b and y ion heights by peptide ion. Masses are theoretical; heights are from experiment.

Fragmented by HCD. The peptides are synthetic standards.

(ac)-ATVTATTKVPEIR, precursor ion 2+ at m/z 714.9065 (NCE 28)
(175.12 | 170) y1
(215.10 | 450) b2
(288.20 | 919) y2
(314.17 | 549) b3
(415.22 | 460) b4
(417.25 | 20) y3
(421.76 | 20) y7²⁺
(472.28 | 130) y8²⁺
(486.26 | 110) b5
(507.80 | 230) y9²⁺
(514.30 | 999) y4
(558.32 | 529) y10²⁺
(587.30 | 110) b6
(607.86 | 260) y11²⁺
(613.37 | 549) y5
(658.38 | 270) y12²⁺
(688.35 | 10) b7
(741.46 | 500) y6
(816.45 | 20) b8
(842.51 | 629) y7
(915.51 | 380) b9
(943.56 | 909) y8
(1014.59 | 729) y9
(1115.64 | 999) y10
(1141.61 | 200) b11
(1214.71 | 80) y11
(1254.69 | 20) b12

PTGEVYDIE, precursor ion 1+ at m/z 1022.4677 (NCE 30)
(148.06 | 10) y1
(199.11 | 180) b2
(256.13 | 90) b3
(261.14 | 50) y2
(385.17 | 999) b4
(484.24 | 549) b5
(539.23 | 30) y4
(647.30 | 230) b6
(762.33 | 619) b7
(875.41 | 90) b8

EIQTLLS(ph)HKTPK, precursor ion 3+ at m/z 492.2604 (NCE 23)
(147.11 | 50) y1
(243.13 | 140) b2
(244.17 | 90) y2
(305.69 | 20) y5²⁺
(345.21 | 40) y3
(371.19 | 30) b3
(389.19 | 200) y6²⁺
(445.73 | 170) y7²⁺
(502.27 | 310) y8²⁺
(552.79 | 999) y9²⁺
(616.82 | 320) y10²⁺
(664.83 | 20) b11²⁺
(673.37 | 50) y11²⁺

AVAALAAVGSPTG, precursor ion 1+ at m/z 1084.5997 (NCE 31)
(171.11 | 20) b2
(242.15 | 190) b3
(274.14 | 400) y3
(313.19 | 410) b4
(361.17 | 60) y4
(418.19 | 30) y5
(426.27 | 500) b5
(497.31 | 929) b6
(517.26 | 100) y6
(568.35 | 999) b7
(588.30 | 70) y7
(659.34 | 20) y8
(667.41 | 200) b8
(724.44 | 130) b9
(811.47 | 20) b10

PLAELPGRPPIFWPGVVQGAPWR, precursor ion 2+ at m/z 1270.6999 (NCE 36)
(175.12 | 466) y1
(211.14 | 466) b2
(282.18 | 400) b3
(411.22 | 999) b4
(458.25 | 333) y3
(524.31 | 400) b5
(529.29 | 133) y4
(571.34 | 133) b11²⁺
(586.31 | 133) y5
(834.48 | 799) b8
(853.96 | 333) y15²⁺
(1009.05 | 133) y18²⁺
(1065.59 | 666) y19²⁺
(1066.58 | 932) y10
(1165.63 | 133) y21²⁺
(1252.66 | 200) y11
(1399.73 | 133) y12
(1474.82 | 200) b13
(1706.92 | 866) y15